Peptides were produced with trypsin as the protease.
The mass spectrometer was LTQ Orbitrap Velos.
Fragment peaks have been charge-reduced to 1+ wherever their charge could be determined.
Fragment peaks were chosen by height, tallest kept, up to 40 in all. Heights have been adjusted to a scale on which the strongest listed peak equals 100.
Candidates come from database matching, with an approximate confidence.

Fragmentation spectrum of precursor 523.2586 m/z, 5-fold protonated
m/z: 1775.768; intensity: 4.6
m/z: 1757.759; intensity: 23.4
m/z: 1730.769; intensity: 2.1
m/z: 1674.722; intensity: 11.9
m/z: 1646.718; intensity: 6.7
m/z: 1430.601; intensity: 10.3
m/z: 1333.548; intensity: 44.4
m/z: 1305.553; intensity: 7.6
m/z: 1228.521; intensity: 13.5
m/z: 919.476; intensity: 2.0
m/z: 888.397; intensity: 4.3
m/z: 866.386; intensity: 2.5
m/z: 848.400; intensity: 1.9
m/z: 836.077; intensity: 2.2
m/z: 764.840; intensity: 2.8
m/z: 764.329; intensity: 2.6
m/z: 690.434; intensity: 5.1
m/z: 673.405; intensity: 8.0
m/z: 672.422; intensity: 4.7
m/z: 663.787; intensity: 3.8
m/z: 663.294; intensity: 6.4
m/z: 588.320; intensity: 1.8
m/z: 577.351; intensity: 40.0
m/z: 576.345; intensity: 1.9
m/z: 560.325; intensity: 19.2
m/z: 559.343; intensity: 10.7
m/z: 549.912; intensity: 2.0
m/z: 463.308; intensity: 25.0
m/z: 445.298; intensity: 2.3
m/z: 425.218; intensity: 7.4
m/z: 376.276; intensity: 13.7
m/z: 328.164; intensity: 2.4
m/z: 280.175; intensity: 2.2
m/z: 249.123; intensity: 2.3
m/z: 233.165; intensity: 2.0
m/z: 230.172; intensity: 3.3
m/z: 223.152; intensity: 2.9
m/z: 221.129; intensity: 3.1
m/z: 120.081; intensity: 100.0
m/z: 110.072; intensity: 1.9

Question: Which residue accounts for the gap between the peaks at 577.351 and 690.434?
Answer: The gap comes to 113.083. The residue that fits is leucine or isoleucine (L/I), residue mass 113.084.

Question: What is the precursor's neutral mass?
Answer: Take the m/z, subtract 1.00728, multiply what remains by 5, and you get 2611.257 Da.

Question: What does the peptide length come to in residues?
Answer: Peptide length = 19 residues.

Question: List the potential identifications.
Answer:
#1 FSEHFSIHC(pam)C(pam)PPFTFLNSK(tmt)	confident, 99%

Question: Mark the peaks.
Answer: H immonium = 110.072, F immonium = 120.081, int(FT-CO) = 221.129, y2-H2O++ = 223.152, cleaved tag = 230.172, int(FT) = 249.123, y3-H2O++ = 280.175, y1 = 376.276, y2-H2O = 445.298, y2 = 463.308, y3-H2O = 559.343, y3-NH3 = 560.325, y3 = 577.351, y4-H2O = 672.422, y4-NH3 = 673.405, y4 = 690.434, b12++ = 764.329, b7 = 848.400, b14++ = 888.397, a10 = 1305.553, b10 = 1333.548, b11 = 1430.601, a13 = 1646.718, b13 = 1674.722, b14-H2O = 1757.759, b14 = 1775.768